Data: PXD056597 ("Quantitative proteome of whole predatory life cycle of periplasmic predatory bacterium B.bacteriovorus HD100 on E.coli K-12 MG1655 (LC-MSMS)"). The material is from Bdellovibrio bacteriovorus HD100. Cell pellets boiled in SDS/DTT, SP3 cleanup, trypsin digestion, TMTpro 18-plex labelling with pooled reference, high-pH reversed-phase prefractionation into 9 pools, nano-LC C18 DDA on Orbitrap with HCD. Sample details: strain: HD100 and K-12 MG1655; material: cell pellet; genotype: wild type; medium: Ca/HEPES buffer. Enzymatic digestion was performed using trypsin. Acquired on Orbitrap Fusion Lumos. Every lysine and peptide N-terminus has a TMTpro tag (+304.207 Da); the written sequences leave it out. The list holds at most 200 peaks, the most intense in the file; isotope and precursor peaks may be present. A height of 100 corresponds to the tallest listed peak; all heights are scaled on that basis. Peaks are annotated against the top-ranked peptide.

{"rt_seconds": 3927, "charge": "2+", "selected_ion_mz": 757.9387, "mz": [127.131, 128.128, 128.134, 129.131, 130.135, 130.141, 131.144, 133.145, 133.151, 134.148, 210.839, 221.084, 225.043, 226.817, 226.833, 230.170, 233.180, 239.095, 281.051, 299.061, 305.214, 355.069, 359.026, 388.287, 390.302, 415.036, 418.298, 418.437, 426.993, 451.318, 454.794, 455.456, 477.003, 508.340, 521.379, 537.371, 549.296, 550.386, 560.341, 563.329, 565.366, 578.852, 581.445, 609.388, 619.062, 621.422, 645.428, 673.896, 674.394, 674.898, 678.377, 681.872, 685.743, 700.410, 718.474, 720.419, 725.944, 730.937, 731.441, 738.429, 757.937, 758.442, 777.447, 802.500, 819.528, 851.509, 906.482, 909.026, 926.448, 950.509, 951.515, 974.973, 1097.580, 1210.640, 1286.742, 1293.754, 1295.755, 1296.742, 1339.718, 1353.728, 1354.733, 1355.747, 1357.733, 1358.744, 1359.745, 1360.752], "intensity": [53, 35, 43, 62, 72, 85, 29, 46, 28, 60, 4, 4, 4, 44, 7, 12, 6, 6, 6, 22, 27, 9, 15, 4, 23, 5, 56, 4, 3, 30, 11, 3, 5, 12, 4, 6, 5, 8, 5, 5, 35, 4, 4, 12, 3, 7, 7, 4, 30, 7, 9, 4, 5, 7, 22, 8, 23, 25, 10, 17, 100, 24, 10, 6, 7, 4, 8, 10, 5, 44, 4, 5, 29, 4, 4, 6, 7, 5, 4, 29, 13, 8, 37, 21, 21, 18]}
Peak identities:
757.937	prec++
130.141	reporter ion
130.135	reporter ion
129.131	reporter ion
134.148	reporter ion
418.298	b1
127.131	reporter ion
133.145	reporter ion
950.509	y6
128.134	reporter ion
565.366	b2
128.128	reporter ion
451.318	y1
131.144	reporter ion
1097.580	y7
133.151	reporter ion
305.214	intact tag
758.442	prec++ M+1
390.302	a1
738.429	y4
609.388	y3
508.340	y2
777.447	b4
720.419	y4-H2O
906.482	b5
537.371	a2
549.296	y7++
951.515	y6 M+1
Suggested sequence: IFPDETGK
Estimated probability: 0.99
Modifications: only the fixed ones; Formula: C57[13C]14H113N11[15N]4O20; Error: -0.6 ppm; Cleavages seen: 6 of 7; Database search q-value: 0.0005; Species: Bdellovibrio bacteriovorus; Precursor neutral mass: 1513.863 Da